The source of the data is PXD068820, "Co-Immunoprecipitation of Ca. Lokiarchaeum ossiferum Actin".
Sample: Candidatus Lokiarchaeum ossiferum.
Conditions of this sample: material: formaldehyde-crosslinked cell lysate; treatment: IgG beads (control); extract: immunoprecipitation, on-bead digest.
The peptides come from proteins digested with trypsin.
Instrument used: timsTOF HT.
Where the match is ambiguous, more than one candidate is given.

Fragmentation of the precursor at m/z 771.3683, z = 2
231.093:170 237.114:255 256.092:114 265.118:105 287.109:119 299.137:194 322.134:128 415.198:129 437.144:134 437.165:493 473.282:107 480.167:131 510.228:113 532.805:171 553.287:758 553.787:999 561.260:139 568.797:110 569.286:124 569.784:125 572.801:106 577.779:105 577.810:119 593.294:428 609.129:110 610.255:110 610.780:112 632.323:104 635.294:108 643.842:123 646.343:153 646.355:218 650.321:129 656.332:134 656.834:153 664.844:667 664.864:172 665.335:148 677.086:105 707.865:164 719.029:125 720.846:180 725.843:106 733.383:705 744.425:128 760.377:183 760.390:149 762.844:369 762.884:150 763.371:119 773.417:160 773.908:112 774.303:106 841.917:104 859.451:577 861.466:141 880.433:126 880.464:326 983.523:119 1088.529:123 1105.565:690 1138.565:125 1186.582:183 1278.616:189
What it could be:
- TYGDPQFSTINNGK 99%
Modified residues: none; Monoisotopic mass: 1540.7158 Da; Explained intensity: 39%; Cleavages seen: 7 of 13; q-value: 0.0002; Species: Candidatus Lokiarchaeum; Stretches of unproven order: P5-Q6, T9-K14
Matched peaks: 646.355: y6+; 733.383: y7+; 880.464: y8+; 1105.565: y10+; 553.287: y10++; 720.846: y13++; 265.118: b2+; 322.134: b3+; 437.165: b4+; 415.198: y4-NH3+; 1088.529: y10-NH3+; 762.844: precursor-NH3++; 553.787: y10++ iso1